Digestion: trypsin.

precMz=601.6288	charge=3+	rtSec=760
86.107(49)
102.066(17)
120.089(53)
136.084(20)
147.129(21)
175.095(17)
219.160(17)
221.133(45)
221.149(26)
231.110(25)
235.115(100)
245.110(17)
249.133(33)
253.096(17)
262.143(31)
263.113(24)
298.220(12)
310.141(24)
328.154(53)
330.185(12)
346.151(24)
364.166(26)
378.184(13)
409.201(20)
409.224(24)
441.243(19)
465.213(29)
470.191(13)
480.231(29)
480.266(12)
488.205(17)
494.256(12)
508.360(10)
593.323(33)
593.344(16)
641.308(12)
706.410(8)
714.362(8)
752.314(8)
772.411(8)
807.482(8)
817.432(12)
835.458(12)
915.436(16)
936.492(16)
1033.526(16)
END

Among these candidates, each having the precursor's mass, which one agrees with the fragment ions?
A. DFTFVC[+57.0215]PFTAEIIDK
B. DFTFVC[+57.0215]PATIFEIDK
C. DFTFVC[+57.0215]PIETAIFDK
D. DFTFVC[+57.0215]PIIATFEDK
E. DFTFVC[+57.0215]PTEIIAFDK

Answer: E
Matched b and y fragment ions: 4 for A, 4 for B, 6 for C, 4 for D and 9 for E.

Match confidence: confident, 99%
Peak annotations:
* 262.143 = y(2)+ +DK
* 409.201 = y(3)+ +F
* 480.231 = y(4)+ +A
* 593.323 = y(5)+ +I
* 706.410 = y(6)+ +I
* 835.458 = y(7)+ +E
* 936.492 = y(8)+ +T
* 1033.526 = y(9)+ +P
* 263.113 = b(2)+ +DF
* 245.110 = y(2)-NH3+
* 817.432 = y(7)-H2O+
* 409.224 = y(7)-H2O++
* 346.151 = b(3)-H2O+
* 752.314 = b(6)-H2O+
* 235.115 = a(2)+